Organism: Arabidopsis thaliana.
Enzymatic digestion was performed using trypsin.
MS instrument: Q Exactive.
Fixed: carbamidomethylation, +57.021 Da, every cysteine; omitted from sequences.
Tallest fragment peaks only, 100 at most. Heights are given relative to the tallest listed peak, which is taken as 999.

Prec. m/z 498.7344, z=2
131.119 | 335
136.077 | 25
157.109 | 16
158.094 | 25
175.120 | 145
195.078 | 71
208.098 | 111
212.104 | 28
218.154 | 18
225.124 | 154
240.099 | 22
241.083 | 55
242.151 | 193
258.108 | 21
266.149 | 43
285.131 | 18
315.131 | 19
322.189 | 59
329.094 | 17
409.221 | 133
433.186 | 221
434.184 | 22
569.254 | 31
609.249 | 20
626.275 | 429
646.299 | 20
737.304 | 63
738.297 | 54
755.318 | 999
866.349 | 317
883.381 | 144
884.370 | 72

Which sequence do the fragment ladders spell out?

The precursor m/z of 498.7344 at charge 2+ translates to a neutral mass of 995.454 Da.

y fragments, read from the C-terminus, starting with one water and one proton (19.018):
y1 175.120: +156.102 = R
y2 322.189: +147.069 = F
y3 409.221: +87.032 = S
y4 569.254: +160.033 = C(+57.02)
y5 626.275: +57.021 = G
y6 755.318: +129.043 = E
y7 883.381: +128.063 = Q
Step from the last y ion to MH+: 113.08 = L/I

The spectrum is assigned to LQEGCSFR, calculated mass 995.449 Da. The steps do not tell L from I, so the letters chosen there are not shown by the ladders.

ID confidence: confident
Ions assigned:
| m/z | ion |
|---|---|
| 157.109 | y1-H2O |
| 158.094 | y1-NH3 |
| 175.120 | y1 |
| 225.124 | b2-NH3 |
| 240.099 | QE-H2O internal |
| 242.151 | b2 |
| 258.108 | QE internal |
| 285.131 | y4++ |
| 315.131 | QEG internal |
| 322.189 | y2 |
| 409.221 | y3 |
| 433.186 | y7-H2O++ |
| 569.254 | y4 |
| 609.249 | y5-NH3 |
| 626.275 | y5 |
| 737.304 | y6-H2O |
| 738.297 | y6-NH3 |
| 755.318 | y6 |
| 866.349 | y7-NH3 |
| 883.381 | y7 |